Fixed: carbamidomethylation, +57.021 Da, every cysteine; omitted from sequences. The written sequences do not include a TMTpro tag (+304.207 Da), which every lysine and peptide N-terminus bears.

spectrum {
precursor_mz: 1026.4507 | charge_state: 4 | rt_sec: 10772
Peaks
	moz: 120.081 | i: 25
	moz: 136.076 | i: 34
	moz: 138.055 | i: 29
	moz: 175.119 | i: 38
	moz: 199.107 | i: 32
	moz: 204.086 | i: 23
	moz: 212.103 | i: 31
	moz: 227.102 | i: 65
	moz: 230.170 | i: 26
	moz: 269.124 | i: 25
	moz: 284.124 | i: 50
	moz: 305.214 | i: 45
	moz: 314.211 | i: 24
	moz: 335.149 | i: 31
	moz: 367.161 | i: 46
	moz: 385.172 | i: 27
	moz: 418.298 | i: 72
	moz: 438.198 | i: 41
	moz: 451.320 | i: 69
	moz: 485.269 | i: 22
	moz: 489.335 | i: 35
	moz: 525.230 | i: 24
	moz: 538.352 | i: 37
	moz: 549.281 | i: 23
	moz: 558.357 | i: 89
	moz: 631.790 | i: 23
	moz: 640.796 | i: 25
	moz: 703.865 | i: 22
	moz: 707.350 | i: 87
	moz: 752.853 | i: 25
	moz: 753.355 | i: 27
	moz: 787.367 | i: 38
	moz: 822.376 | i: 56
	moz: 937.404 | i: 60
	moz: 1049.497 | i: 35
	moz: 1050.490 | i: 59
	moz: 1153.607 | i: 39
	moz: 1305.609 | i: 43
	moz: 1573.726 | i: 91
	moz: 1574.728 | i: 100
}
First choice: LAS(ph)PS(ph)GS(ph)TSSGLEVVAPEGTSAPGGGPGTLDDSATICR
Est. probability: 20%
Alternatives: LAS(ph)PSGS(ph)TSS(ph)GLEVVAPEGTSAPGGGPGTLDDSATICR (15%); LAS(ph)PSGS(ph)TS(ph)SGLEVVAPEGTSAPGGGPGTLDDSATICR (10%); LAS(ph)PSGS(ph)T(ph)SSGLEVVAPEGTSAPGGGPGTLDDSATICR (10%)
Observed mass: 4101.774 Da
Assigned peaks under the best match:
- y1, 175.119
- int(PE-CO), 199.107
- int(PGG), 212.103
- int(PE), 227.102
- int(PGGG), 269.124
- int(PEG), 284.124
- whole tag, 305.214
- y2, 335.149
- int(PEGT), 385.172
- b1, 418.298
- b2, 489.335
- y4, 549.281
- b3-H3PO4, 558.357
- y6, 707.350
- y16++, 787.367
- y7, 822.376
- y8, 937.404
- y9, 1050.490
- y12, 1305.609
- y16, 1573.726
- y16 M+1, 1574.728

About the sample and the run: This one is from Homo sapiens. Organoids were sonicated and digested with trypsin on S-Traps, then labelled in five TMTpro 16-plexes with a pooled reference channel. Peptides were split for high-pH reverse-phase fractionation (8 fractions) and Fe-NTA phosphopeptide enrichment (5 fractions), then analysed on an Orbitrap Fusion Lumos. Sample conditions: material: cortical organoids. Proteolysis was carried out with trypsin. Spectra from Orbitrap Fusion Lumos, fragmentation method HCD.